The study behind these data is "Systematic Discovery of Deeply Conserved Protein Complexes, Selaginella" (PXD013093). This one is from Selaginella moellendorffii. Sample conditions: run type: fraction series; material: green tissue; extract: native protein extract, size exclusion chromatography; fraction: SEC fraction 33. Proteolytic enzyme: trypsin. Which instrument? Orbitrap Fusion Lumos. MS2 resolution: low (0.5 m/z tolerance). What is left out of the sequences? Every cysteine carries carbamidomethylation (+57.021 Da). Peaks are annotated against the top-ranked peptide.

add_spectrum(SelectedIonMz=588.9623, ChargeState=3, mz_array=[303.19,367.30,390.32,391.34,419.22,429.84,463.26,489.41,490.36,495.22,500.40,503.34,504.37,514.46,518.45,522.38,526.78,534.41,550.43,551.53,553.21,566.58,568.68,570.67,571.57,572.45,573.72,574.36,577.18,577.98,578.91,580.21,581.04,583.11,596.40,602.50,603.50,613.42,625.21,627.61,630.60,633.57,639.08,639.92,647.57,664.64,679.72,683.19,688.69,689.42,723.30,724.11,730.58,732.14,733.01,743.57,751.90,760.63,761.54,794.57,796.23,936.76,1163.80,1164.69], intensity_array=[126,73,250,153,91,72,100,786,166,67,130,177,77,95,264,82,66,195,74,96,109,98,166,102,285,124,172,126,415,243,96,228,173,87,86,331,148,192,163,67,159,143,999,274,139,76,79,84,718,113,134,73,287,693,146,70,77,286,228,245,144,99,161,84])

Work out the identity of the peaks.
mz,ion
303.19,y3
390.32,y4
489.41,y5
602.50,y6
730.58,y7
429.84,y8++
503.34,y9++
577.18,y10++
633.57,y11++
500.40,b5
613.42,b6
518.45,b9++
639.08,b11++
688.69,b12++
732.14,b13++
760.63,b14++
796.23,b15++
596.40,b6-NH3
743.57,b7-NH3
490.36,y5 M+1
603.50,y6 M+1

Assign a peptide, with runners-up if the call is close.
AENNALM(+15.99)FQQIVSGAR (0.99)

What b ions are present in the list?
b5, b6, b9, b11, b12, b13, b14 and b15.

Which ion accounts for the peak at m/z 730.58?
m/z 730.58 is due to y7, that is, the last 7 residues (QIVSGAR), charge 1+.

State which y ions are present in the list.
y3, y4, y5, y6, y7, y8, y9, y10 and y11.

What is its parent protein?
Tyrosinase copper-binding domain-containing protein (SELMODRAFT_185154, D8T3T5), residues 291 to 306.